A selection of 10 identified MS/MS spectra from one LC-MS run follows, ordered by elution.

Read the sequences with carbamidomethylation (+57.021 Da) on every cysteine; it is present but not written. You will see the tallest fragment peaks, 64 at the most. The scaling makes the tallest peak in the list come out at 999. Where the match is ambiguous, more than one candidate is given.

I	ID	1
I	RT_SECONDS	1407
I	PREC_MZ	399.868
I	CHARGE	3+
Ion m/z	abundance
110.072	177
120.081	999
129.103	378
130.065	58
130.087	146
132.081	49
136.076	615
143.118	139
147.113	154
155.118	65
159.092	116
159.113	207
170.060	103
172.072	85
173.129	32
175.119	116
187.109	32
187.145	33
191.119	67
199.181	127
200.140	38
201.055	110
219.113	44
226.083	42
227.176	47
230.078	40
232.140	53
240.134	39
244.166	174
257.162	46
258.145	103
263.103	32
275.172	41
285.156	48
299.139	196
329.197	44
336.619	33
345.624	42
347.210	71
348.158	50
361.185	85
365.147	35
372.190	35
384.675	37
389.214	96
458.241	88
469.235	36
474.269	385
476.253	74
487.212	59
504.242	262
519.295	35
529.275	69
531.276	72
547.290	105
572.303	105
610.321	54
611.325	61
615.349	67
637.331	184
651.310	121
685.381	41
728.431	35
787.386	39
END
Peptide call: KAFEAFDNQK
Match confidence: 0.99
Theoretical neutral mass: 1196.5826 Da | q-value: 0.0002 | From protein: EF-hand domain-containing protein (GEV33_011370, A0A8J6L9X2) | Species: Tenebrio molitor | Residues the ladder does not order: K1-A2
Assigned peaks: 147.11: y(1) | 275.17: y(2) | 389.21: y(3) | 504.24: y(4) | 651.31: y(5) | 200.14: b(2) | 347.21: b(3) | 476.25: b(4) | 547.29: b(5) | 129.10: y(1)-H2O | 130.09: y(1)-NH3 | 257.16: y(2)-H2O | 258.15: y(2)-NH3 | 372.19: y(3)-NH3 | 487.21: y(4)-NH3 | 329.20: b(3)-H2O | 458.24: b(4)-H2O | 529.28: b(5)-H2O | 519.30: a(5) | 348.16: int AFE | 120.08: immonium F

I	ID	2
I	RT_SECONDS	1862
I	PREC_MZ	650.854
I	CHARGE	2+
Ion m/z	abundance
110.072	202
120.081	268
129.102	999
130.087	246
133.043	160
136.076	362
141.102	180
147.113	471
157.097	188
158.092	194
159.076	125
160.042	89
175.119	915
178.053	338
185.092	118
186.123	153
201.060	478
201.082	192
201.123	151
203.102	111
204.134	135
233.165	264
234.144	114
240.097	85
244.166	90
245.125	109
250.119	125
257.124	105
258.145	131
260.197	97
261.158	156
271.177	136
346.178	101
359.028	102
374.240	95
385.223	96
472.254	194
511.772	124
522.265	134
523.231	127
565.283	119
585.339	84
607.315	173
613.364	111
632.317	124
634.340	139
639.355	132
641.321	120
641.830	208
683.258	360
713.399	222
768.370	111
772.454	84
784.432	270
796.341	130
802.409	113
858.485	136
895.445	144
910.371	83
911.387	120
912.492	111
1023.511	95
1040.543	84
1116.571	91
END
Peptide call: LFQQAGAISHTK
Match confidence: 0.99
Theoretical neutral mass: 1299.6935 Da | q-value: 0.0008 | From protein: CLIP domain-containing serine protease (GEV33_012792, A0A8J6H8L3) | Species: Tenebrio molitor | Residues the ladder does not order: L1-F2, G6-A7, H10-T11
Assigned peaks: 147.11: y(1) | 385.22: y(3) | 472.25: y(4) | 585.34: y(5) | 713.40: y(7) | 784.43: y(8) | 912.49: y(9) | 1040.54: y(10) | 261.16: b(2) | 129.10: y(1)-H2O | 130.09: y(1)-NH3 | 639.36: y(6)-NH3 | 1023.51: y(10)-NH3 | 511.77: y(10)-H2O++ | 233.17: a(2) | 257.12: int QAG | 110.07: immonium H | 120.08: immonium F

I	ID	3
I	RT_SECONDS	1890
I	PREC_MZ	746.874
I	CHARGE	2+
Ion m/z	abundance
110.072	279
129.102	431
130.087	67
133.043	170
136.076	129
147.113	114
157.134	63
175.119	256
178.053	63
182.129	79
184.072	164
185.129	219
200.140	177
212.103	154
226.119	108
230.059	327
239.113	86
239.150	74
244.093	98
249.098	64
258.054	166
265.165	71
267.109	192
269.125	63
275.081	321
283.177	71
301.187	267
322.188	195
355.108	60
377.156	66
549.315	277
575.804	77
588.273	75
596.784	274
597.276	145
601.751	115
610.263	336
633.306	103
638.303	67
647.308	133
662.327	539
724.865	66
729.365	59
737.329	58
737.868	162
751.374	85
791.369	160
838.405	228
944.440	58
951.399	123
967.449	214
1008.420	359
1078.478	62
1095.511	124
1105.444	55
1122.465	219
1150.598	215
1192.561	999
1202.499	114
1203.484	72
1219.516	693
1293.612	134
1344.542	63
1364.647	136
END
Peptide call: KATPQESSDNFLR
Match confidence: 0.99
Theoretical neutral mass: 1491.7318 Da | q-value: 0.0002 | From protein: 12 kDa hemolymph protein d (Q7YWD5) | Species: Tenebrio molitor | Residues the ladder does not order: S8-D9, N10-L12
Assigned peaks: 175.12: y(1) | 549.32: y(4) | 751.37: y(6) | 838.41: y(7) | 967.45: y(8) | 1095.51: y(9) | 1192.56: y(10) | 596.78: y(10)++ | 1293.61: y(11) | 647.31: y(11)++ | 1364.65: y(12) | 200.14: b(2) | 301.19: b(3) | 944.44: b(9) | 1078.48: y(9)-NH3 | 588.27: y(10)-NH3++ | 182.13: b(2)-H2O | 283.18: b(3)-H2O | 737.87: precursor-H2O++
Probably mixed in: CNPNGCEPNEFR (2+), giving 275.08: b(2) | 322.19: y(2) | 662.33: y(5) | 791.37: y(6) | 951.40: y(7) | 1008.42: y(8) | 1122.47: y(9) | 1219.52: y(10)

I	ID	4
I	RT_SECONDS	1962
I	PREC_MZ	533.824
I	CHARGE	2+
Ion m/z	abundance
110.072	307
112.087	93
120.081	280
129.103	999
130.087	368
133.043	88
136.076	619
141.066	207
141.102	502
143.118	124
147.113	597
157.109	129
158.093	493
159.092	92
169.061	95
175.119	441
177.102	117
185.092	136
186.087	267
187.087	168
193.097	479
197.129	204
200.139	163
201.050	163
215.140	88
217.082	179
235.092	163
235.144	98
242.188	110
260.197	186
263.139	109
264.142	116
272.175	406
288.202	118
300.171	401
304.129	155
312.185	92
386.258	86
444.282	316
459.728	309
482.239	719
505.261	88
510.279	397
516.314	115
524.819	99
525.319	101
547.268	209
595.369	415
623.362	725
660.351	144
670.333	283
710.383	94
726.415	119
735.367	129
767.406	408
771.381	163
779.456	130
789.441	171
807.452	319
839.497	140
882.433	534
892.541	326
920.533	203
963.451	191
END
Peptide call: RAPANLPSLK
Match confidence: 0.99
Theoretical neutral mass: 1065.6295 Da | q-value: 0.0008 | From protein: BAT2 N-terminal domain-containing protein (GEV33_003390, A0A8J6HT04) | Species: Tenebrio molitor | Residues the ladder does not order: R1-A2, P3-N5, P7-S8
Assigned peaks: 147.11: y(1) | 260.20: y(2) | 444.28: y(4) | 839.50: y(8) | 510.28: b(5) | 623.36: b(6) | 312.19: b(6)++ | 807.45: b(8) | 920.53: b(9) | 129.10: y(1)-H2O | 130.09: y(1)-NH3 | 242.19: y(2)-H2O | 789.44: b(8)-H2O | 595.37: a(6) | 779.46: a(8) | 892.54: a(9) | 524.82: precursor-H2O++ | 112.09: immonium R-NH3 | 525.32: precursor-H2O++ 13C

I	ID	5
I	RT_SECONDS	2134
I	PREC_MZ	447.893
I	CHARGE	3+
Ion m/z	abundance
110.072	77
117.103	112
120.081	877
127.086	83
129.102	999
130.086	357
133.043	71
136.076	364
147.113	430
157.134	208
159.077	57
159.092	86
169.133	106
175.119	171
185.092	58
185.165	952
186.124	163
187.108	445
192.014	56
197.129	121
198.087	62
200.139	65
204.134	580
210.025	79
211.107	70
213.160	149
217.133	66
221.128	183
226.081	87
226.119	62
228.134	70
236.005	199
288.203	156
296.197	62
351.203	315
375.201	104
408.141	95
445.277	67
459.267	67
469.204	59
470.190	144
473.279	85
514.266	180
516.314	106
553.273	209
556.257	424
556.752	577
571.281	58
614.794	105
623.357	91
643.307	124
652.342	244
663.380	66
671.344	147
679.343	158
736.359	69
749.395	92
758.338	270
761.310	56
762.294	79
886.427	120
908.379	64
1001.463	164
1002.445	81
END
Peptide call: LVQDKDEYFGK
Match confidence: 0.99
Theoretical neutral mass: 1340.6612 Da | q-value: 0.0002 | From protein: Apolipophorin (GEV33_014302, A0A8J6LD42) | Species: Tenebrio molitor | Residues the ladder does not order: none
Assigned peaks: 147.11: y(1) | 204.13: y(2) | 351.20: y(3) | 514.27: y(4) | 643.31: y(5) | 758.34: y(6) | 886.43: y(7) | 1001.46: y(8) | 614.79: y(10)++ | 213.16: b(2) | 129.10: y(1)-H2O | 130.09: y(1)-NH3 | 186.12: y(2)-H2O | 187.11: y(2)-NH3 | 556.26: y(9)-H2O++ | 556.75: y(9)-NH3++ | 185.17: a(2) | 200.14: int VQ-CO | 228.13: int VQ | 408.14: int DEY | 120.08: immonium F | 136.08: immonium Y

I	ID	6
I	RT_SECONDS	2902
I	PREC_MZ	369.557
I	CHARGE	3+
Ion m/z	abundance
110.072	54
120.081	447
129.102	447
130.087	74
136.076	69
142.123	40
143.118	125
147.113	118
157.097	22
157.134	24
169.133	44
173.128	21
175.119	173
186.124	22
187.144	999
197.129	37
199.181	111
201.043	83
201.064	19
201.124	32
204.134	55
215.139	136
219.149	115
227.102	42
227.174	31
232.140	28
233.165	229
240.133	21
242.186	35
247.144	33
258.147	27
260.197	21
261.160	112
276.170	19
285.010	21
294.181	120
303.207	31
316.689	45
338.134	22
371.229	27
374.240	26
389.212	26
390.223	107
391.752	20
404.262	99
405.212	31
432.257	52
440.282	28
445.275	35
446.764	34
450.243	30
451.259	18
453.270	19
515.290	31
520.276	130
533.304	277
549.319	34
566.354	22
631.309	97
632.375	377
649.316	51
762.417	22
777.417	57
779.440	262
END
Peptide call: TLIFVETKR
Match confidence: 0.99
Theoretical neutral mass: 1105.6495 Da | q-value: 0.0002 | From protein: RNA helicase (GEV33_005288, A0A8J6HPY2) | Species: Tenebrio molitor | Residues the ladder does not order: T1-L2, T7-K8
Assigned peaks: 175.12: y(1) | 404.26: y(3) | 533.30: y(4) | 632.38: y(5) | 316.69: y(5)++ | 779.44: y(6) | 390.22: y(6)++ | 446.76: y(7)++ | 215.14: b(2) | 515.29: y(4)-H2O | 258.15: y(4)-H2O++ | 762.42: y(6)-NH3 | 197.13: b(2)-H2O | 187.14: a(2) | 199.18: int LI-CO | 219.15: int FV-CO | 227.17: int LI | 233.17: int IF-CO | 247.14: int FV | 261.16: int IF | 120.08: immonium F

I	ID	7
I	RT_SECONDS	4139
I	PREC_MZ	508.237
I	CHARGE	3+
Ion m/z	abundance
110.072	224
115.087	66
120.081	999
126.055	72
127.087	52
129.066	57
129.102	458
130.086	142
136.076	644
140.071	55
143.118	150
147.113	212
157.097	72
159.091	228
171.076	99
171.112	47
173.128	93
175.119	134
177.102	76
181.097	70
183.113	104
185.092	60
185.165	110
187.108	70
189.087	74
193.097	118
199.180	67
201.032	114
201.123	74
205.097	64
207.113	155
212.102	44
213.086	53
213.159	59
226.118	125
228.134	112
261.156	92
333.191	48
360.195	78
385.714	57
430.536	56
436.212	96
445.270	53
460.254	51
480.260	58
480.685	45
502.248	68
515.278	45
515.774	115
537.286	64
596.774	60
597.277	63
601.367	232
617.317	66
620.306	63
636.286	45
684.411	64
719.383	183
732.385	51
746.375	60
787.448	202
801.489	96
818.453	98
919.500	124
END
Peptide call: ESPQETAYHFWK
Match confidence: 0.90
Theoretical neutral mass: 1521.6888 Da | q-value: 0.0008 | From protein: Odorant-binding protein 13 mRNA (A0A0C5B5Y7) | Species: Tenebrio molitor | Residues the ladder does not order: E1-S2, P3-Y8
Assigned peaks: 147.11: y(1) | 333.19: y(2) | 480.26: y(3) | 617.32: y(4) | 436.21: y(10)+++ | 129.10: y(1)-H2O | 130.09: y(1)-NH3 | 596.77: y(9)-NH3++ | 189.09: a(2) | 110.07: immonium H | 120.08: immonium F | 136.08: immonium Y | 159.09: immonium W | 597.28: y(9)-NH3++ 13C

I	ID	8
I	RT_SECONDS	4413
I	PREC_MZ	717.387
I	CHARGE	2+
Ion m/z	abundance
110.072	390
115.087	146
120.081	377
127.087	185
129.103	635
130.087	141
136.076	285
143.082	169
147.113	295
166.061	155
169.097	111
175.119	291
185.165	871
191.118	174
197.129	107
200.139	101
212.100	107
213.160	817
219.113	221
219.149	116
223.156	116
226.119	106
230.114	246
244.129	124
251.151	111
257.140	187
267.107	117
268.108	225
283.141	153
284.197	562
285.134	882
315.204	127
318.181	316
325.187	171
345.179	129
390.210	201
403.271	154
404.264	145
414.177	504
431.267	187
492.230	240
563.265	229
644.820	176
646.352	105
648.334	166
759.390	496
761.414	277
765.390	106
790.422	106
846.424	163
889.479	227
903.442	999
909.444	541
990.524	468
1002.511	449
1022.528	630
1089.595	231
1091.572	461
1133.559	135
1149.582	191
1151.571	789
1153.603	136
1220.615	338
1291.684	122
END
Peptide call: IVAFVGSPVASEEK at M+1
Match confidence: 0.90
Theoretical neutral mass: 1431.7609 Da | Residues the ladder does not order: I1-V2, P8-V9, S11-E13
Assigned peaks: 147.11: y(1) | 492.23: y(4) | 563.27: y(5) | 759.39: y(7) | 846.42: y(8) | 903.44: y(9) | 1002.51: y(10) | 1149.58: y(11) | 1220.62: y(12) | 213.16: b(2) | 284.20: b(3) | 431.27: b(4) | 129.10: y(1)-H2O | 130.09: y(1)-NH3 | 185.17: a(2) | 403.27: a(4) | 226.12: int VGS-H2O | 244.13: int VGS | 318.18: int VAF | 120.08: immonium F
Probably mixed in: FHELGSFLDNTR (2+), giving 175.12: y(1) | 285.13: b(2) | 390.21: y(3) | 414.18: b(3) | 765.39: y(6) | 909.44: y(8) | 1022.53: y(9) | 1151.57: y(10)

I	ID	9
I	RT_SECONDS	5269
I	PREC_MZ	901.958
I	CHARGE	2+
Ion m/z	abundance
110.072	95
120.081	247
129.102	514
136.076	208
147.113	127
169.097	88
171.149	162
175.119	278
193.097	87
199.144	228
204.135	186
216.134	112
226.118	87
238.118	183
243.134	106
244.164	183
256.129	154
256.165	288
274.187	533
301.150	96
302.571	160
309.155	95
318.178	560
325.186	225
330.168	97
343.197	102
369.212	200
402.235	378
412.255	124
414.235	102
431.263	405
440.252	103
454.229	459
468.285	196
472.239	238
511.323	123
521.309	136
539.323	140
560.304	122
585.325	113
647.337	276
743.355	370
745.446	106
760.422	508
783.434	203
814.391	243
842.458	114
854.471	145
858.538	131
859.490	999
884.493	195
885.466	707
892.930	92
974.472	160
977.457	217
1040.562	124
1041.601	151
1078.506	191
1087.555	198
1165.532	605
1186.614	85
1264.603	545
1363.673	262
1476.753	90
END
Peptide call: APGTLVVSTYAPCPDVR
Match confidence: 0.99
Theoretical neutral mass: 1801.9033 Da | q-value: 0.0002 | From protein: Phosphoribosylformylglycinamidine synthase (GEV33_005957, A0A8J6LEV8) | Species: Tenebrio molitor | Residues the ladder does not order: A1-P2, P12-D15
Assigned peaks: 175.12: y(1) | 274.19: y(2) | 743.36: y(6) | 814.39: y(7) | 977.46: y(8) | 1078.51: y(9) | 1165.53: y(10) | 1264.60: y(11) | 1363.67: y(12) | 1476.75: y(13) | 169.10: b(2) | 226.12: b(3) | 440.25: b(5) | 539.32: b(6) | 309.16: b(4)-H2O | 521.31: b(6)-H2O | 412.26: a(5) | 511.32: a(6) | 238.12: int PGT-H2O | 256.13: int PGT | 369.21: int PGTL | 468.29: int PGTLV | 136.08: immonium Y

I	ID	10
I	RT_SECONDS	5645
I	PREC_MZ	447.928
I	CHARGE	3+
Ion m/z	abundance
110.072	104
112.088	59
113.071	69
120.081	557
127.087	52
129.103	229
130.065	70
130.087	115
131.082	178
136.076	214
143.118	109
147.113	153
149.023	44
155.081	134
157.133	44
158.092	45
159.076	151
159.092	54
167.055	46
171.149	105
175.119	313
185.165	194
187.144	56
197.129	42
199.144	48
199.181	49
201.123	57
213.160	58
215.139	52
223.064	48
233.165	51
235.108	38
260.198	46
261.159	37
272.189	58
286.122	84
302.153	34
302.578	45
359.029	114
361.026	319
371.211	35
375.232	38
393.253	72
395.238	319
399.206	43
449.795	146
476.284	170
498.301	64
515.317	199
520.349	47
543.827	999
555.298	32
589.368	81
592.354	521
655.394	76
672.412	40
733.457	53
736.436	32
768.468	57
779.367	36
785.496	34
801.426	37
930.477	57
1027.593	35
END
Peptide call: ASPGMLLEVLRR
Match confidence: 0.99
Theoretical neutral mass: 1340.7598 Da | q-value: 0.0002 | From protein: Exuperantia SAM-like domain-containing protein (GEV33_010112, A0A8J6L705) | Species: Tenebrio molitor | Residues the ladder does not order: A1-S2, V9-R11
Assigned peaks: 175.12: y(1) | 272.19: y(4)++ | 672.41: y(5) | 785.50: y(6) | 393.25: y(6)++ | 449.80: y(7)++ | 515.32: y(8)++ | 543.83: y(9)++ | 592.35: y(10)++ | 395.24: y(10)+++ | 159.08: b(2) | 158.09: y(1)-NH3 | 655.39: y(5)-NH3 | 768.47: y(6)-NH3 | 131.08: a(2) | 286.12: int PGM | 302.15: int GML | 399.21: int PGML | 498.30: int EVLR | 112.09: immonium R-NH3

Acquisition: Source organism: Tenebrio molitor. The study profiles the proteomes of adult yellow mealworm gonads to follow reproductive ageing. Ovaries and testes were taken from one eclosion cohort at 1, 20 and 50 days after eclosion: newly emerged adults, peak oviposition and post-peak. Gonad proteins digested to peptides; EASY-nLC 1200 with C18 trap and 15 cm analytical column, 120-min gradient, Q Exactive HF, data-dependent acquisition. Recorded for this sample: material: ovary; time: 1 days post-eclosion. Enzyme: trypsin. Setup: Q Exactive HF, HCD.